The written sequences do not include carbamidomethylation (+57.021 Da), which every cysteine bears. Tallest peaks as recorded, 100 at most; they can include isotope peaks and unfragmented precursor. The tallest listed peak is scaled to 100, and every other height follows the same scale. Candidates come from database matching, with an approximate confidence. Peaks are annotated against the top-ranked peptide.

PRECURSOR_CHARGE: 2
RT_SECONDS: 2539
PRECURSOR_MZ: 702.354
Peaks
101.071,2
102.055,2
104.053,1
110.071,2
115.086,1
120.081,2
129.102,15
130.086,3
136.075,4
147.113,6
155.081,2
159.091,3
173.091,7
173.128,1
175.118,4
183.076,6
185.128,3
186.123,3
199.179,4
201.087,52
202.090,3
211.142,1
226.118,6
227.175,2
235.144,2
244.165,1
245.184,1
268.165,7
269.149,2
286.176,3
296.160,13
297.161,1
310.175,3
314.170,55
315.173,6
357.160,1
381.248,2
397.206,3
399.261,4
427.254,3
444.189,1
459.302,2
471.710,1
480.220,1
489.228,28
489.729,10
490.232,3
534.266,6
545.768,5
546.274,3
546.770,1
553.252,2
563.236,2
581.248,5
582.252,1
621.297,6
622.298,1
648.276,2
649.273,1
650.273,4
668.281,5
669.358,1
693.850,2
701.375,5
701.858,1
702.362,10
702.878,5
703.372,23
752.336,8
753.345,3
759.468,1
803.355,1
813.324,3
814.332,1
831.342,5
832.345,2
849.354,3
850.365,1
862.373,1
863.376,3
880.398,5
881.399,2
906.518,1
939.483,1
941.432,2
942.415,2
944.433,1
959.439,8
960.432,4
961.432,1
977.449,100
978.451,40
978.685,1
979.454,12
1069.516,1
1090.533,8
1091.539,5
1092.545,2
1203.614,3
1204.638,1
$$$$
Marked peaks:
147.113: y1+
310.175: y2+
397.206: y3+
534.266: y4+
621.297: y5+
752.336: y6+
880.398: y7+
977.449: y8+
489.228: y8++
1090.533: y9+
545.768: y9++
1203.614: y10+
201.087: b2+
314.170: b3+
427.254: b4+
129.102: y1-H2O+
130.086: y1-NH3+
863.376: y7-NH3+
959.439: y8-H2O+
480.220: y8-H2O++
183.076: b2-H2O+
296.160: b3-H2O+
102.055: a1+
173.091: a2+
286.176: a3+
399.261: a4+
185.128: internal AL
199.179: internal LL-CO
211.142: internal LP
226.118: internal PQ
227.175: internal LL
357.160: internal PQM
444.189: internal PQMS
581.248: internal PQMSH
668.281: internal PQMSHS
101.071: imm(Q)
104.053: imm(M)
110.071: imm(H)
136.075: imm(Y)
202.090: b2+ 13C
297.161: b3-H2O+ 13C
315.173: b3+ 13C
489.729: y8++ 13C
490.232: y8++ 13C2
546.274: y9++ 13C
582.252: internal PQMSH 13C
622.298: y5+ 13C
753.345: y6+ 13C
881.399: y7+ 13C
978.451: y8+ 13C
979.454: y8+ 13C2
1091.539: y9+ 13C
1092.545: y9+ 13C2
Peptide: EALLPQMSHSYK [0.99]
Modifications: none | Chemical formula: C62H98N16O19S | Intensity explained: 80% | Bond coverage: 10 of 11 | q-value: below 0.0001 | Protein: GTP cyclohydrolase 1 (100121765, A0A7M7TD10) | Neutral mass: 1402.693 Da

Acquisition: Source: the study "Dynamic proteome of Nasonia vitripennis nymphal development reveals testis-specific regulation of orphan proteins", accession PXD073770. This sample is of Nasonia vitripennis origin. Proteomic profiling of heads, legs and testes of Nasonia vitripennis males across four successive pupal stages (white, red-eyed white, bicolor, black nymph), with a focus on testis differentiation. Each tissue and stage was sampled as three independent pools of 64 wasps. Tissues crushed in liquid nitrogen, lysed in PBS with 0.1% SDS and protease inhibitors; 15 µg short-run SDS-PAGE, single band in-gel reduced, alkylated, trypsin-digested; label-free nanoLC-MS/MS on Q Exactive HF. For digestion, trypsin was used. The instrument was Q Exactive HF.